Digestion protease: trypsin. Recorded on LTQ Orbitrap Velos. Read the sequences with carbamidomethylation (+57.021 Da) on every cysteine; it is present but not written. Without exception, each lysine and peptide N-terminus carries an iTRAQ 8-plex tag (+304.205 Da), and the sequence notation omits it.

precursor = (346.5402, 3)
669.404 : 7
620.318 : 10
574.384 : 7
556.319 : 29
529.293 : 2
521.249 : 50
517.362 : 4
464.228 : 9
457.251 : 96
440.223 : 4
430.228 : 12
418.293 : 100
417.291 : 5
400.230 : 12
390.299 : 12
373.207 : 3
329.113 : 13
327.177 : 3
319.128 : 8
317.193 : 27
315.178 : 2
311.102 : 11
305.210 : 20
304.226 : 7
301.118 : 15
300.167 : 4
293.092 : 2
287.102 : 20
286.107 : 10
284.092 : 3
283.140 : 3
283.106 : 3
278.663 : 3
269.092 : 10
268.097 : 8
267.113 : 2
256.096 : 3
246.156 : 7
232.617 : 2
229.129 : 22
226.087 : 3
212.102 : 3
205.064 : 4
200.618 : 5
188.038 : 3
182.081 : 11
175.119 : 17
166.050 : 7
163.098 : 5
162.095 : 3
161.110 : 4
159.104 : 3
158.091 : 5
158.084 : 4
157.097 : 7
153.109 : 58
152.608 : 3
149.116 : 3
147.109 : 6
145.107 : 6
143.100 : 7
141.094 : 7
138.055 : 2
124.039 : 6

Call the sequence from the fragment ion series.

The precursor ion (m/z 346.5402, charge 3+) has a neutral mass of 1036.599 Da.

The y series is read from the C-terminus and starts from water plus a proton (19.018):
y1 175.119: +156.101 = R
y2 246.156: +71.037 = A
y3 317.193: +71.037 = A
y4 464.228: +147.035 = M(+15.99)
y5 521.249: +57.021 = G
y6 620.318: +99.069 = V
Spacing between the final y ion and MH+: 417.29 = L/I with the terminal +304.21

Starting from a proton (1.007), the b series reads from the N-terminus:
b1 418.293: +417.286 = L/I with the terminal +304.21
b2 517.362: +99.069 = V
b3 574.384: +57.022 = G

Spectrum assigned to LVGM[+15.9949]AAR (calc. 1036.601 Da). The ladders do not distinguish L from I.

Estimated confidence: 0.99
Explained peaks:
| m/z | ion |
|---|---|
| 175.119 | y1+ |
| 246.156 | y2+ |
| 317.193 | y3+ |
| 464.228 | y4+ |
| 232.617 | y4++ |
| 521.249 | y5+ |
| 620.318 | y6+ |
| 418.293 | b1+ |
| 517.362 | b2+ |
| 574.384 | b3+ |
| 158.091 | y1-NH3+ |
| 229.129 | y2-NH3+ |
| 300.167 | y3-NH3+ |
| 400.230 | y4-CH4SO+ |
| 200.618 | y4-CH4SO++ |
| 457.251 | y5-CH4SO+ |
| 556.319 | y6-CH4SO+ |
| 390.299 | a1+ |
| 305.210 | cleaved tag |